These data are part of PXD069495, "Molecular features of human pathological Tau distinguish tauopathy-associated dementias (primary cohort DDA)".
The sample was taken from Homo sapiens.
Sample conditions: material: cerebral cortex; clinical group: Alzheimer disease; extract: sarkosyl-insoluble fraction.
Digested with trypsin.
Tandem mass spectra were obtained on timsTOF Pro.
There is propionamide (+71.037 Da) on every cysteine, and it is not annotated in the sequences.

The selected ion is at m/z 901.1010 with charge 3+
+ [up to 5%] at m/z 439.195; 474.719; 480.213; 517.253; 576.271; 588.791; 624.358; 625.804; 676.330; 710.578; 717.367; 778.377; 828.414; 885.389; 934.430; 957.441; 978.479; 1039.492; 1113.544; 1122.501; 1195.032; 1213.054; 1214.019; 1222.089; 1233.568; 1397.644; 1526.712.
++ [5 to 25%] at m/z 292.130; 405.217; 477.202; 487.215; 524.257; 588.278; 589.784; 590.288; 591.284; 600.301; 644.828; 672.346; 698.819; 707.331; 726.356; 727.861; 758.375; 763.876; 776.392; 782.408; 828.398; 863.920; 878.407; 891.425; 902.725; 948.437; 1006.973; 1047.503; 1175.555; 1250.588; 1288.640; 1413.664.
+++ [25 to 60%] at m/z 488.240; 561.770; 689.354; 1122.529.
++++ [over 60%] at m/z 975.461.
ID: LM[Oxidation]SELVSN[Deamidated]GVQIYQFPTDDDTIAK
Confidence in the match: 98%
PTMs: oxidation on M2 and deamidation on N8
Molecular formula: C118H185N27O43S
Mass error: -1.1 ppm
Intensity explained: 68%
Backbone bonds with an ion: 13 of 23
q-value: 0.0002
Source protein: Septin-10 (SEPTIN10, Q9P0V9)
Position in protein: 225-248
Assigned peaks: 292.13 (int YQ), 439.20 (int YQF), 477.20 (b4), 488.24 (y9(2+)), 561.77 (y10(2+)), 590.29 (b5), 625.80 (y11(2+)), 689.35 (b6), 698.82 (y12-17(2+)), 707.33 (y12(2+)), 758.38 (b7-18), 763.88 (y13(2+)), 776.39 (b7), 878.41 (y8), 891.43 (b8), 948.44 (b9), 957.44 (y9-18), 975.46 (y9), 1006.97 (y18(2+)), 1047.50 (b10), 1122.53 (y10), 1175.56 (b11), 1233.57 (y11-17), 1250.59 (y11), 1288.64 (b12), 1413.66 (y12), 1526.71 (y13)